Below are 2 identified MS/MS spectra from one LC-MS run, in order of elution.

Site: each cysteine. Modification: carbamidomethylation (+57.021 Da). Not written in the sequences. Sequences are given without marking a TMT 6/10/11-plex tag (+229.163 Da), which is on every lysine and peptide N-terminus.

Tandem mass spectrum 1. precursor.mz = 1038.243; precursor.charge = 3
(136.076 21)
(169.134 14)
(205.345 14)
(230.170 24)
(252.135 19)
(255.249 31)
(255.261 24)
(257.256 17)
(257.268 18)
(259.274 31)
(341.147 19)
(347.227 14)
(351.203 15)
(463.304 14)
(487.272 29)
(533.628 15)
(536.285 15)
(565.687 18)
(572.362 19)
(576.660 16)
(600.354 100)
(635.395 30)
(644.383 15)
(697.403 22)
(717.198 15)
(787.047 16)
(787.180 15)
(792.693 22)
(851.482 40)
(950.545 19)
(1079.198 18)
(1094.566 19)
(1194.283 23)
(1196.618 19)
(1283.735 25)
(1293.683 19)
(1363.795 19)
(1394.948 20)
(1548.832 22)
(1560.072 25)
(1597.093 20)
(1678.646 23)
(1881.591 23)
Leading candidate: EAGLPPGVINFVPADGPVFGNTVTASK
Estimated confidence: 0.90
Not ruled out: n/a
Mods: only the fixed ones
Taxon: Mytilus galloprovincialis
Interpreted peaks: {"intact tag": 230.170, "internal PPG": 252.135, "internal PADG": 341.147, "internal PPGV": 351.203, "y2": 463.304, "b3": 487.272, "a4": 572.362, "b4": 600.354, "y4": 635.395, "b5": 697.403, "b7": 851.482, "b8": 950.545}

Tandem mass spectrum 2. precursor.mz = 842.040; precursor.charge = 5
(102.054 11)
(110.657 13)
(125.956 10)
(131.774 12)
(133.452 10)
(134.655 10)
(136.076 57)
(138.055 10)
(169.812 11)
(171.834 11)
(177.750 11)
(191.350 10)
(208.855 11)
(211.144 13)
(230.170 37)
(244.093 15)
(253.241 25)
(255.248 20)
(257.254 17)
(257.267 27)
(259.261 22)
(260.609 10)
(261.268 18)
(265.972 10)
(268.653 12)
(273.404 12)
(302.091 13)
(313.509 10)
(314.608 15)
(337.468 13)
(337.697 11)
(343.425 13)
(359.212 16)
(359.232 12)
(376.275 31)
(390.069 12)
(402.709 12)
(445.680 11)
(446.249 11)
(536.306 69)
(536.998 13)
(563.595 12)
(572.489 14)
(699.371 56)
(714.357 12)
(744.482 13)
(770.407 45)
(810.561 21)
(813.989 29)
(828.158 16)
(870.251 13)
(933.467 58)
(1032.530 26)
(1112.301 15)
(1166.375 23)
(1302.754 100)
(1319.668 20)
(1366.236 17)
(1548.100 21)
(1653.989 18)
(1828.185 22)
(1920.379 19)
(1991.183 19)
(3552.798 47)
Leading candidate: EMLNEVKPLISSEDNEEAMLGVSSLVYAYCK
Estimated confidence: 0.90
Not ruled out: n/a
Mods: only the fixed ones
Taxon: Mytilus galloprovincialis
Interpreted peaks: {"immonium E": 102.054, "immonium Y": 136.076, "intact tag": 230.170, "y2(2+)": 268.653, "b1": 359.212, "y1": 376.275, "y2": 536.306, "y3": 699.371, "y4": 770.407, "y5": 933.467, "y6": 1032.530, "b7": 1302.754, "y9": 1319.668}

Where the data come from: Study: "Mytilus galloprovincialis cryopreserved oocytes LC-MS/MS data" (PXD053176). This one is from Mytilus galloprovincialis. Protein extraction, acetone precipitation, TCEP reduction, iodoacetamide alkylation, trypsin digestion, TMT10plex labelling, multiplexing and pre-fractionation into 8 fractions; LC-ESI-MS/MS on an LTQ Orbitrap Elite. The sample: material: oocytes; multiplexed conditions: seawater control, DMSO 1.5 M, ethylene glycol 1.5 M, each cryoprotectant with flash freezing or monitored slow freezing; fraction: 6. Peptides were generated by digestion with trypsin. Mass spectrometer used: LTQ Orbitrap Elite.